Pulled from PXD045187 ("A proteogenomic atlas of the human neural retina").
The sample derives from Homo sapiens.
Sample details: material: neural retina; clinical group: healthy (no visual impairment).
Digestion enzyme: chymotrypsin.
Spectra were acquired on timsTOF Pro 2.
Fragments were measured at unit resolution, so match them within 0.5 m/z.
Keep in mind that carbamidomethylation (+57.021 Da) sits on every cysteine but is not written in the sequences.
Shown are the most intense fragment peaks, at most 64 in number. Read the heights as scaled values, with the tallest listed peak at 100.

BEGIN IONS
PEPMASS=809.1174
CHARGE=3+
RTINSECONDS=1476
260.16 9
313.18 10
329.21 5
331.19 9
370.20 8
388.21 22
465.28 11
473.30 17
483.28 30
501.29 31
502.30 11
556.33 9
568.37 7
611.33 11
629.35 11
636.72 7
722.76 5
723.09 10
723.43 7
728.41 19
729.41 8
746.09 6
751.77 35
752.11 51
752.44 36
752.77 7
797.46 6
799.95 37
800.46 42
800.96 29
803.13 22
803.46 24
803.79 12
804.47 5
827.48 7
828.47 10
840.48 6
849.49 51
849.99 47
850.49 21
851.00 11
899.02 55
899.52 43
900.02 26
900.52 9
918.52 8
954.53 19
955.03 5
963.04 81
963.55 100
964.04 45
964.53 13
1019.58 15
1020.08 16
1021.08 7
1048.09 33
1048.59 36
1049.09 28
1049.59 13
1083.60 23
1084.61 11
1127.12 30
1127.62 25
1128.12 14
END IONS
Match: TASAGIQVVGDDLTVTNPKRIAKA, probability 90%
Calculated mass: 2424.3336 Da
Mass error: -1.3 ppm
Matched intensity: 45%
Bond coverage: 8 of 23
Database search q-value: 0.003
Measured neutral mass: 2424.330 Da
Specificity: one end was not made by the enzyme
Peaks accounted for:
963.04 y18++
899.02 y17++
849.49 y16++
752.11 y22+++
799.95 y15++
1048.59 y20++
501.29 b6
483.28 b6-H2O
1127.12 y22++
803.46 precursor-H2O+++
1083.60 y21++
388.21 b5
728.41 b8
473.30 a6
1020.08 y19++
629.35 b7
502.30 b6 isotope
611.33 b7-H2O
723.09 y21+++
313.18 b4-H2O
260.16 b3
331.19 b4
370.20 b5-H2O
729.41 b8 isotope
827.48 b9
840.48 y16-H2O++